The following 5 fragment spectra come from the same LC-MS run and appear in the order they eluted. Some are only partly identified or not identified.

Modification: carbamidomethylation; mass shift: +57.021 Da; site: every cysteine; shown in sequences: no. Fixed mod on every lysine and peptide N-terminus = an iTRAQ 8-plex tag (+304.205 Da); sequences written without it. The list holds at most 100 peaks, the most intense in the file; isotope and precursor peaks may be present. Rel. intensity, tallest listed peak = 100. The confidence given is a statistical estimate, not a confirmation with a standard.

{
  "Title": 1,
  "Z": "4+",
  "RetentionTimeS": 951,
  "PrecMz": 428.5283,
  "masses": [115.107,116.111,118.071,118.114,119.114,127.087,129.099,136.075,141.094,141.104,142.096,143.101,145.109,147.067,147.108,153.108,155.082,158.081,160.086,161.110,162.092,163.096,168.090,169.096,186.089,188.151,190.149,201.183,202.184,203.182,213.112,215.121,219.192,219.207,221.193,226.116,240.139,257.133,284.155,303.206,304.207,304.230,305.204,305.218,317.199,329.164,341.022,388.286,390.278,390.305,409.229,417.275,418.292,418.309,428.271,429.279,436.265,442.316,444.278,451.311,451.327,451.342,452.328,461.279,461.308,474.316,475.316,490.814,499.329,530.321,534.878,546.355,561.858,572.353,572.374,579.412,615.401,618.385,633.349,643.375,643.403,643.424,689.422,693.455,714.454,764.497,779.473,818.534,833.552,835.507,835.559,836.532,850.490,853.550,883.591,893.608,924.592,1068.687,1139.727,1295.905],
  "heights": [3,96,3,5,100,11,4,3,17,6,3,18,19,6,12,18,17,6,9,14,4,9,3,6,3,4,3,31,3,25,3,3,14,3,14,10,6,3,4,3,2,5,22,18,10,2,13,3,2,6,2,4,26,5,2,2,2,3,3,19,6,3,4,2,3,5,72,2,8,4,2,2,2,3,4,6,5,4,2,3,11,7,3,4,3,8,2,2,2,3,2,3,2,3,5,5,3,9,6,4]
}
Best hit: LQNAPKK, probability 35%
Ions assigned: y1 (451.311); y2 2+ (442.316); b1 (418.292); b2 (546.355); b3-NH3 (643.375); a1 (390.305); tag reporter (115.107); tag reporter (116.111); tag reporter (118.114); tag reporter (119.114)

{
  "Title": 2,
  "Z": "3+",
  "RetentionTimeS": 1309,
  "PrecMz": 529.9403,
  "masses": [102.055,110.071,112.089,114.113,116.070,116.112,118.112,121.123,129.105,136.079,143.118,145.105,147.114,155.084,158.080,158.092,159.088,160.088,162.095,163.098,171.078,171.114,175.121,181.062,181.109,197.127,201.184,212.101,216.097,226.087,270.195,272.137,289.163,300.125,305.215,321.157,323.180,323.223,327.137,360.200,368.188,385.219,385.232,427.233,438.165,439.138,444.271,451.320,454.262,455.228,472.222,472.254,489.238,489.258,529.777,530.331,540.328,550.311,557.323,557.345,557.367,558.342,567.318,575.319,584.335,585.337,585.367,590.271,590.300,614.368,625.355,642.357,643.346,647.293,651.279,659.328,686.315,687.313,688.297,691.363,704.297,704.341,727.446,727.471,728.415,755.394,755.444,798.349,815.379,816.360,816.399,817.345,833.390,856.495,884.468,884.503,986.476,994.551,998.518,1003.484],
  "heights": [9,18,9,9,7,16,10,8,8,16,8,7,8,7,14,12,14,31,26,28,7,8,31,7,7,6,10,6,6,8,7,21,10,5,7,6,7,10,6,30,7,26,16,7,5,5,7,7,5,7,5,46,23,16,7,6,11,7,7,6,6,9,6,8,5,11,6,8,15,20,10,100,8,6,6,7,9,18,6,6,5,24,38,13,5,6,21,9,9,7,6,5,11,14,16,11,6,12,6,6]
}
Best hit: no confident match

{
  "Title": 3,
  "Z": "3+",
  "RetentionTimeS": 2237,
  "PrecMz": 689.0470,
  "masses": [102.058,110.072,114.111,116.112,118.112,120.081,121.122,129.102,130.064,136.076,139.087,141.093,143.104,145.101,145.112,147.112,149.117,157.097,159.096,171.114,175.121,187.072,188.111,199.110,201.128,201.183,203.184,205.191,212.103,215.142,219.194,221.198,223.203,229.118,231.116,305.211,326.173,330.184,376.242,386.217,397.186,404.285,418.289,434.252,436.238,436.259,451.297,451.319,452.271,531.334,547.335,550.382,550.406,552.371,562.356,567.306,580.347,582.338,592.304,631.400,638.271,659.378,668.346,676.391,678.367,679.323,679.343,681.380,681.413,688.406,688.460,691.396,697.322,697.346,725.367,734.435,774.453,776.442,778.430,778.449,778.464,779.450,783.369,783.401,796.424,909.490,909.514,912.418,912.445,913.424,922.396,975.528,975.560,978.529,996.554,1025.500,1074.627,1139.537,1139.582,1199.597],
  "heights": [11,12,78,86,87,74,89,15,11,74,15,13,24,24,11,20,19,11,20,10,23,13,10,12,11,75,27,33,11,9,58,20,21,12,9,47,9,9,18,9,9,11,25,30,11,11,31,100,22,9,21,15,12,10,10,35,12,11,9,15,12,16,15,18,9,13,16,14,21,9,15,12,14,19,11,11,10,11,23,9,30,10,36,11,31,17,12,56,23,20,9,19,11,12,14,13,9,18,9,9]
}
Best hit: MSSSVISYQDLVK, probability 65%
Ions assigned: y1 (451.319); y2 (550.382); b1 (436.259); b4 (697.346); b5 (796.424); b6 (909.490); y9-NH3 2+ (676.391); b3-H2O (592.304); b4-H2O (679.343); b7-H2O (978.529); Imm-Y (136.076); tag ion (305.211); tag reporter (114.111); tag reporter (116.112); tag reporter (118.112); tag reporter (121.122)

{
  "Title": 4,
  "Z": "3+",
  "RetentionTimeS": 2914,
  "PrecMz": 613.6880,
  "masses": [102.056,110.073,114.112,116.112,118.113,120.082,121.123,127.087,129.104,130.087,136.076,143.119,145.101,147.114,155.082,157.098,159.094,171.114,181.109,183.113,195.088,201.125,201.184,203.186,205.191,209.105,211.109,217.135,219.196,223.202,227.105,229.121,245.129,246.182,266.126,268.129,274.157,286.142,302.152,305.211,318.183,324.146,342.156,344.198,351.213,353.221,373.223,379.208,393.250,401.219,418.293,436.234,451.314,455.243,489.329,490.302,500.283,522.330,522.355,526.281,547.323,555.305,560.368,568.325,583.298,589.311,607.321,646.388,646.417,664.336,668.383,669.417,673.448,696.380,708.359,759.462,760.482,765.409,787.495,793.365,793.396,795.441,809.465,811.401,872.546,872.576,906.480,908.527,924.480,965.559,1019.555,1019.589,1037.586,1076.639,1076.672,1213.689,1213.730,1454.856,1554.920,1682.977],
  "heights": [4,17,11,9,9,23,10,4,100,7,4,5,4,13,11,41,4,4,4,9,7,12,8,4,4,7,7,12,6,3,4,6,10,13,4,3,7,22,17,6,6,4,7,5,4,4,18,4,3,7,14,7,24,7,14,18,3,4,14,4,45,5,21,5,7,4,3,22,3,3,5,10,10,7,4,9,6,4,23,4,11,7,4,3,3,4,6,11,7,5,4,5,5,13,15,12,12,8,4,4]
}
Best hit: no confident match

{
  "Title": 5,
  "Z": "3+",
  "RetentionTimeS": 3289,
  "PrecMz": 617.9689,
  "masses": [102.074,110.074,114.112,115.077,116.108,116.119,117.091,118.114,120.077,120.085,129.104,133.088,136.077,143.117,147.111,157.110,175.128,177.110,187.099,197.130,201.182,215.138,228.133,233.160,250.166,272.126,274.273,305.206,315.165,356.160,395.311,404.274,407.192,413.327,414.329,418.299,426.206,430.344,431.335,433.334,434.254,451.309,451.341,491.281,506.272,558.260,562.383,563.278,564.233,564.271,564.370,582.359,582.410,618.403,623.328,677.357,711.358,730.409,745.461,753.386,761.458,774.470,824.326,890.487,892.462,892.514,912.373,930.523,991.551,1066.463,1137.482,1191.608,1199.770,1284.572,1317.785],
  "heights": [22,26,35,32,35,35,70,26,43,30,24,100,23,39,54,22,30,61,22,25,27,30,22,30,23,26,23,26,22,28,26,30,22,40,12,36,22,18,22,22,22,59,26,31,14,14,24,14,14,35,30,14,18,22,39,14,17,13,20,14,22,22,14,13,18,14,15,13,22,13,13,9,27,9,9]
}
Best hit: unknown

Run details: The sample derives from Felis catus. Sample conditions: time: 7 days post-infection. The protease here was trypsin. The instrument in this experiment was TripleTOF 5600.